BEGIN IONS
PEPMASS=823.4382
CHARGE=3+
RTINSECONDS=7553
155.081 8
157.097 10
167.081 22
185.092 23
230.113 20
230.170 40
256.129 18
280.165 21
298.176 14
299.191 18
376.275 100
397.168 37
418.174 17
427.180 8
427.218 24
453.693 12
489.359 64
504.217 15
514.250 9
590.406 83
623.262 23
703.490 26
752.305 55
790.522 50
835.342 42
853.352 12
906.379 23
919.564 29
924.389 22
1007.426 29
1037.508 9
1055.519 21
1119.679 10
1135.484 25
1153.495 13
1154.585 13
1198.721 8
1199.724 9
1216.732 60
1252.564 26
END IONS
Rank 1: [+229.1629]-S[+79.9663]PEETATQVPSLESLTLK[+229.1629] (firm, 99%)
Modified residues: a TMT 6/10/11-plex tag on the N-terminus, phosphorylation on S1 and a TMT 6/10/11-plex tag on K18
Intensity explained: 90%
Cleavages seen: 14 of 17
Protein match: Chromodomain-helicase-DNA-binding protein 8 (CHD8, Q9HCK8)
Taxon: Homo sapiens
Measured neutral mass: 2467.293 Da
Order not fixed by the main ion series: P2-E3, T7-Q8, S11-L12
Fragment matches:
157.10: int PS-28
167.08: int PS-18
185.09: int PS
230.11: int TQ
230.17: tag ion
280.17: int PSL-18
298.18: int PSL
376.28: y(1)
397.17: b(1)
427.22: int PSLE
489.36: y(2)
514.25: int PSLES
590.41: y(3)
623.26: b(3)
703.49: y(4)
752.31: b(4)
790.52: y(5)
835.34: b(5)-18
853.35: b(5)
906.38: b(6)-18
919.56: y(6)
924.39: b(6)
1007.43: b(7)-18
1055.52: b(8)-98
1119.68: y(8)
1135.48: b(8)-18
1153.50: b(8)
1154.59: b(9)-98
1198.72: y(9)-18
1199.72: y(9)-18 isotope
1216.73: y(9)
1252.56: b(9)

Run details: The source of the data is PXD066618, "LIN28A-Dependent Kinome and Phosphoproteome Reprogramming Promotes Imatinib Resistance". organism=Homo sapiens. SP3 cleanup, LysC/trypsin digestion, TMT-11plex labelling with pervanadate-treated pTyr booster channel; SH2-superbinder pTyr enrichment then Ti4+-IMAC pSer/pThr enrichment; high-pH reversed-phase fractionation; nanoLC C18 on a Q Exactive Plus in DDA mode. Peptides were generated by digestion with trypsin. Note that the data were acquired on Q Exactive Plus with HCD fragmentation.